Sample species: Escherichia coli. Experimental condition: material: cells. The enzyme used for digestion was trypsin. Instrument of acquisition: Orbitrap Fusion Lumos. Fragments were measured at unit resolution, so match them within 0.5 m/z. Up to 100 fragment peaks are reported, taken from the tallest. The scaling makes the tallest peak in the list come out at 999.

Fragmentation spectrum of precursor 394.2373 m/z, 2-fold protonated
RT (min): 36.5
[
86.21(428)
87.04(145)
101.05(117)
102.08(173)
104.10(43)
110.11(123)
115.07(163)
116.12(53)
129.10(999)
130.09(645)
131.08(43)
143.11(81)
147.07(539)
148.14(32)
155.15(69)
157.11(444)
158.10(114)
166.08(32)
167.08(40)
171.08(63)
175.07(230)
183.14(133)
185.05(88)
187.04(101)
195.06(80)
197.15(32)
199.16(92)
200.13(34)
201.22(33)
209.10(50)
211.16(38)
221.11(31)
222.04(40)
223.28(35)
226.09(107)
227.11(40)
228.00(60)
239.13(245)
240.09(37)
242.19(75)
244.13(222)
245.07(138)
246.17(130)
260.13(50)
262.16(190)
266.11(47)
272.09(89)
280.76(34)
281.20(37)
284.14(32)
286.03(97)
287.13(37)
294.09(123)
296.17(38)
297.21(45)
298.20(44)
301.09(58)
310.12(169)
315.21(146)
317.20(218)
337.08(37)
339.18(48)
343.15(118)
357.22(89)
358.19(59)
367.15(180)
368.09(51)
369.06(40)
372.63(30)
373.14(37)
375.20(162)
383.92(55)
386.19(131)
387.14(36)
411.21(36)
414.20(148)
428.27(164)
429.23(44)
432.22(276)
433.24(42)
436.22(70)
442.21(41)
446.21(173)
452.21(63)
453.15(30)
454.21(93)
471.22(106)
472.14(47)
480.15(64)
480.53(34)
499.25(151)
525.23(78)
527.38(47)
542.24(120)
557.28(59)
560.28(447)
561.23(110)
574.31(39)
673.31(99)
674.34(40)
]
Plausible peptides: {"ENVKAVK": "about even", "NEVKAVK": "less likely"}
Marked peaks, assuming the first:
- y1, 147.07
- y3, 317.20
- b2, 244.13
- b3, 343.15
- b4, 471.22
- b5, 542.24
- y1-H2O, 129.10
- b2-H2O, 226.09
- b4-NH3, 454.21
- b5-NH3, 525.23
- a1, 102.08
- a3, 315.21